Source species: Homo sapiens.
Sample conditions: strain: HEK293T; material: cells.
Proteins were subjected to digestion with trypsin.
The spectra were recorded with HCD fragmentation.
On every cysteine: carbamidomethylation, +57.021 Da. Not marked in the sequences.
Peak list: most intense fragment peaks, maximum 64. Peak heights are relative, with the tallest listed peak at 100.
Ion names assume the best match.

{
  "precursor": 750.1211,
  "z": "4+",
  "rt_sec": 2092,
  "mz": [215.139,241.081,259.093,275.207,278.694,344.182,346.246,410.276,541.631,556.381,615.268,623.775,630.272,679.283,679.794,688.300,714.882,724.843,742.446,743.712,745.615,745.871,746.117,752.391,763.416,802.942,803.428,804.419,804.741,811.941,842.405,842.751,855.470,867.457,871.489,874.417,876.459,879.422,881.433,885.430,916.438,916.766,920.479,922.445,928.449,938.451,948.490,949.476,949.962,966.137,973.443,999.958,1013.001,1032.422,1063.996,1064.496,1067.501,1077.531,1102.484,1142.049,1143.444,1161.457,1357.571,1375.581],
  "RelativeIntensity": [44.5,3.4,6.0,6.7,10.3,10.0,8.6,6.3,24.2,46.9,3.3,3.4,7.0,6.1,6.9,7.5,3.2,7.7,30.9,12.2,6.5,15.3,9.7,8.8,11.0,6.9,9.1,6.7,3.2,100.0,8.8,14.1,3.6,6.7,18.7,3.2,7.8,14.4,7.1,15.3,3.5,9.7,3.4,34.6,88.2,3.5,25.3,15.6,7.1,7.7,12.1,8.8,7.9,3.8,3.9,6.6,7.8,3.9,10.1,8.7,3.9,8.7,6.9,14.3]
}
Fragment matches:
275.207: y2
346.246: y3
556.381: y5
278.694: y5(2+)
742.446: y7
871.489: y8
714.882: y13(2+)
763.416: y14(2+)
811.941: y15(2+)
541.631: y15(3+)
876.459: y16(2+)
948.490: y18(2+)
1013.001: y19(2+)
1077.531: y20(2+)
1142.049: y21(2+)
842.405: y23(3+)
885.430: y24(3+)
928.449: y25(3+)
966.137: y26(3+)
215.139: b2
344.182: b3
973.443: b8
1102.484: b9
623.775: b11(2+)
1375.581: b12
688.300: b12(2+)
999.958: b18(2+)
1063.996: b19(2+)
802.942: y15-H2O(2+)
803.428: y15-NH3(2+)
867.457: y16-H2O(2+)
615.268: b11-NH3(2+)
1357.571: b12-H2O
679.283: b12-H2O(2+)
745.615: precursor-H2O(4+)
745.871: precursor-NH3(4+)
241.081: EE-H2O internal
259.093: EE internal
410.276: PIAK internal
746.117: precursor-NH3(4+) isotope
1064.496: b19(2+) isotope
Best candidate: TLEENKEEEGSEPPKAETQEGEPIAKK, 0.99
Modifications: none | Cleavages seen: 18 of 26 | Source protein: Peptidyl-prolyl cis-trans isomerase E (PPIE, Q9UNP9) | Location: 109-135 | Species: Homo sapiens | Measured neutral mass: 2996.455 Da | Order taken from the database: N5-K6, G10-S11, K15-T18, G21-E22, P23-I24